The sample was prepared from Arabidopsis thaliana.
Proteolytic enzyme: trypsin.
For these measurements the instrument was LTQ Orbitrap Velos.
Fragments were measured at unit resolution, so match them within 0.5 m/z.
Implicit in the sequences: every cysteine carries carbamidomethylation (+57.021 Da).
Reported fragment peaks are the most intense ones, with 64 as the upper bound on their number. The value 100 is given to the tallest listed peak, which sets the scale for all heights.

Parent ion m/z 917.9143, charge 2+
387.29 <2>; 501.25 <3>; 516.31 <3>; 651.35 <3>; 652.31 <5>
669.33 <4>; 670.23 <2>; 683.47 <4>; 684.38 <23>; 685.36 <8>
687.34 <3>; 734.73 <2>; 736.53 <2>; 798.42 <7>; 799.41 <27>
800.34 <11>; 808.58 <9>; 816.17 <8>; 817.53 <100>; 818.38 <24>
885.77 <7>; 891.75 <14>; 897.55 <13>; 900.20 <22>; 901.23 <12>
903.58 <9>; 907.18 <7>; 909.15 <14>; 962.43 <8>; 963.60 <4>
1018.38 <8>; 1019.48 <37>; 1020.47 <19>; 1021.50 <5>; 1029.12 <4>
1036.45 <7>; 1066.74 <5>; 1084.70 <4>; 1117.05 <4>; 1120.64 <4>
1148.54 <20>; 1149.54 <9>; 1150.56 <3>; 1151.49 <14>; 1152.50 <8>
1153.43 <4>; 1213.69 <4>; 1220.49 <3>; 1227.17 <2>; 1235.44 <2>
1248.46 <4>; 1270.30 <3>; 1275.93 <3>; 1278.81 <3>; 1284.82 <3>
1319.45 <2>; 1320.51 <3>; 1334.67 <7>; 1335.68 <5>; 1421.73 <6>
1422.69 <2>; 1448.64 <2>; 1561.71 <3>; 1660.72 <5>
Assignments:
- 387.29: y3 +LVR
- 516.31: y4 +Q(+0.98)
- 684.38: y6 +PA
- 799.41: y7 +D
- 962.43: y8 +Y
- 1019.48: y9 +G
- 1148.54: y10 +E
- 1334.67: y11 +W
- 1421.73: y12 +S
- 817.53: y14^2 +PD
- 501.25: b5
- 687.34: b6 +W
- 816.17: b7 +E
- 1036.45: b9 +GY
- 1151.49: b10 +D
- 1248.46: b11 +P
- 1319.45: b12 +A
- 1448.64: b13 +Q(+0.98)
- 1561.71: b14 +L
- 1660.72: b15 +V
- 808.58: y14-18^2
- 669.33: b6-18
- 798.42: b7-18
- 1018.38: b9-18
- 1220.49: a11
- 909.15: parent-18^2
- 685.36: y6 13C
- 800.34: y7 13C
- 963.60: y8 13C
- 1020.47: y9 13C
- 1149.54: y10 13C
- 1152.50: b10 13C
- 1335.68: y11 13C
- 1422.69: y12 13C
Candidate peptides:
#1 SNPDSWEGYDPAQ(+0.98)LVR	0.98
PTMs: deamidation on Q13; Formula: C80H115N21O29; Calculated monoisotopic mass: 1833.8170 Da; Mass error: -1.6 ppm; Intensity explained: 69%; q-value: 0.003; Measured neutral mass: 1833.814 Da